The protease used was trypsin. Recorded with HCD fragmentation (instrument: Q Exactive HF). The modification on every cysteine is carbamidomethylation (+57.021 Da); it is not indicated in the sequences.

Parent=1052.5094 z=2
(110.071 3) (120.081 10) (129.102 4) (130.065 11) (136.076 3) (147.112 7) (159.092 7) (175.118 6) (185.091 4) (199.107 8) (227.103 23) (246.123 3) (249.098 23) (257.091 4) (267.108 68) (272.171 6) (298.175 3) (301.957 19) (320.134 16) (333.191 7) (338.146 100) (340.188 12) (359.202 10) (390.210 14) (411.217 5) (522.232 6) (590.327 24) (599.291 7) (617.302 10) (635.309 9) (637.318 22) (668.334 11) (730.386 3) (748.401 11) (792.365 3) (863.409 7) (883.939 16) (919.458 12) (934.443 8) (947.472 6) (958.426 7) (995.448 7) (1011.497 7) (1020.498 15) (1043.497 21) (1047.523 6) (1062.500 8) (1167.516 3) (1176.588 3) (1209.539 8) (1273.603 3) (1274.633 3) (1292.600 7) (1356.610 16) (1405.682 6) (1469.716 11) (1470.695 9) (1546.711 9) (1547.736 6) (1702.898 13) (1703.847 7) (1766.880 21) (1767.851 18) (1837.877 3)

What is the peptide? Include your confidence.
1. EHAPSIIFM(+15.99)DEIDSIGSAR, probability 99%

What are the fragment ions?
175.118  y1
333.191  y3
390.210  y4
590.327  y6
947.472  y9
1062.500  y10
1209.539  y11
1356.610  y12
1469.716  y13
1766.880  y16
883.939  y16^2
1837.877  y17
919.458  y17^2
267.108  b2
338.146  b3
522.232  b5
635.309  b6
748.401  b7
249.098  b2-18
320.134  b3-18
617.302  b6-18
730.386  b7-18
792.365  b14-18^2
1020.498  precursor-64^2
1043.497  precursor-18^2
185.091  int(PS)
298.175  int(PSI)
110.071  Imm-H
120.081  Imm-F

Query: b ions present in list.
b2, b3, b5, b6 and b7.

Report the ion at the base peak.
The ion b3 gives the peak at m/z 338.146; it corresponds to the first 3 residues (EHA), charge 1+.

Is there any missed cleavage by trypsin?
None.